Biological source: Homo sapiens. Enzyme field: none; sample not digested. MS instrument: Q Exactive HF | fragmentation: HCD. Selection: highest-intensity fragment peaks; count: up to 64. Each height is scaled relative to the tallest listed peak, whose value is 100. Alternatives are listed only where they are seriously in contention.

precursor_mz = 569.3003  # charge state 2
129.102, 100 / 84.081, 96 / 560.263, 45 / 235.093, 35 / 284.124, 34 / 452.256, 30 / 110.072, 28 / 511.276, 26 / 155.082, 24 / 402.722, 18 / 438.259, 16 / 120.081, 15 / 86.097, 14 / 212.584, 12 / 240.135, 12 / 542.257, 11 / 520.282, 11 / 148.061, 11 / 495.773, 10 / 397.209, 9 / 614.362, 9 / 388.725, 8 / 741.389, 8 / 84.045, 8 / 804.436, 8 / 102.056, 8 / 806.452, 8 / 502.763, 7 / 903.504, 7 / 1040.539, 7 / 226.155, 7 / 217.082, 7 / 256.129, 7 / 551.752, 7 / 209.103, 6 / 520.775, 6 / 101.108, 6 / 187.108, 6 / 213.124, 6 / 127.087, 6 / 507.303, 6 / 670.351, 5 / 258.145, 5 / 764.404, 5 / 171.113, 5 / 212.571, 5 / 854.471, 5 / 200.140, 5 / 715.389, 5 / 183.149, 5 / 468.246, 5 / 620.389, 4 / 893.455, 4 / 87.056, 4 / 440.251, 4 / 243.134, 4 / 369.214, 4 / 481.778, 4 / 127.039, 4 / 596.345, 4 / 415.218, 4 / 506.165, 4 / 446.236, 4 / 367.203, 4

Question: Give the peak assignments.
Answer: 148.061 -> y1 | 235.093 -> y2 | 542.257 -> y5 | 670.351 -> y6 | 741.389 -> y7 | 854.471 -> y8 | 1040.539 -> y10 | 520.775 -> y10(2+) | 155.082 -> b2 | 284.124 -> b3 | 397.209 -> b4 | 468.246 -> b5 | 596.345 -> b6 | 367.203 -> b7(2+) | 804.436 -> b8 | 402.722 -> b8(2+) | 903.504 -> b9 | 452.256 -> b9(2+) | 495.773 -> b10(2+) | 217.082 -> y2-H2O | 715.389 -> b7-H2O | 127.087 -> a2 | 256.129 -> a3 | 369.214 -> a4 | 440.251 -> a5 | 240.135 -> internal AVS-H2O | 258.145 -> internal AVS | 84.045 -> imm. E-H2O | 84.081 -> imm. K-NH3 | 86.097 -> imm. L/I | 101.108 -> imm. K | 102.056 -> imm. E | 110.072 -> imm. H

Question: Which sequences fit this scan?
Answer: PGELAKHAVSE
Estimated confidence: confident
Competing matches: none in contention